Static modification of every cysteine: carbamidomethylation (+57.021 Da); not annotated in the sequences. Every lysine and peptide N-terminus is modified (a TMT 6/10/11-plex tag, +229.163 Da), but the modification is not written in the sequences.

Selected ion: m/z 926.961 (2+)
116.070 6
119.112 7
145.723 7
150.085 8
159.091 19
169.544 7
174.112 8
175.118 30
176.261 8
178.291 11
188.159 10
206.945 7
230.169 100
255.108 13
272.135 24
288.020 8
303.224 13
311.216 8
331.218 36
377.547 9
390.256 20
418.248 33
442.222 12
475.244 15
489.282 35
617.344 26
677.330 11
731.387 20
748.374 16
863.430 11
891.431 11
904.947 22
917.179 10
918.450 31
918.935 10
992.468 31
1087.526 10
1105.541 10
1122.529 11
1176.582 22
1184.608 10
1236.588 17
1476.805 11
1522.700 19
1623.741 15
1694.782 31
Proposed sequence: TSAQNCTLATTWNR
Confidence in the match: near certain
Modifications: only the fixed ones
Chemical formula: C74[13C]4H126N23[15N]O26S
Theoretical neutral mass: 1851.9100 Da
Matched intensity: 69%
Source protein: Large ribosomal subunit protein mL37 (Mrpl37, Q921S7)
Taxon: Mus musculus
Assigned peaks:
116.070 6 none
119.112 7 none
145.723 7 none
150.085 8 none
159.091 19 immonium W
169.544 7 none
174.112 8 none
175.118 30 y1+
176.261 8 none
178.291 11 none
188.159 10 none
206.945 7 none
230.169 100 whole tag
255.108 13 none
272.135 24 y2-NH3+
288.020 8 none
303.224 13 a1+
311.216 8 none
331.218 36 b1+
377.547 9 none
390.256 20 a2+
418.248 33 b2+
442.222 12 none
475.244 15 y3+
489.282 35 b3+
617.344 26 b4+
677.330 11 y5+
731.387 20 b5+
748.374 16 y6+
863.430 11 none
891.431 11 b6+
904.947 22 none
917.179 10 none
918.450 31 precursor-NH3++
918.935 10 none
992.468 31 b7+
1087.526 10 b8-H2O+
1105.541 10 b8+
1122.529 11 y9+
1176.582 22 b9+
1184.608 10 none
1236.588 17 y10+
1476.805 11 none
1522.700 19 y13+
1623.741 15 none
1694.782 31 none

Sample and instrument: Species in the dataset: Homo sapiens and Mus musculus. Recorded for this sample: method: TMT isobaric labelling, high pH reversed-phase fractionation, nanoLC-MS/MS DDA; fraction: fraction 10. Proteolytic enzyme: trypsin. Fragmentation was carried out by HCD.